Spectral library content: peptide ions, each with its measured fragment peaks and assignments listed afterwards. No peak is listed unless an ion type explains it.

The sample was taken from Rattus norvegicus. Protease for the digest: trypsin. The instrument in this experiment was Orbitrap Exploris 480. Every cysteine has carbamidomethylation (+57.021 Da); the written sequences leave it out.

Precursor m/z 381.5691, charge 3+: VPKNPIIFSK
> 120.081  5142 imm(F)
> 129.102  10000 y1-H2O+
> 147.113  3560 y1+
> 234.145  5044 y2+
> 439.266  1433 b4+
> 494.297  3701 y4+
> 508.324  662 a5+
> 518.309  1835 b5-H2O+
> 519.292  2311 b5-NH3+
> 536.319  1475 b5+
> 704.434  1968 y6+
> 818.477  1725 y7+
Estimated confidence: confident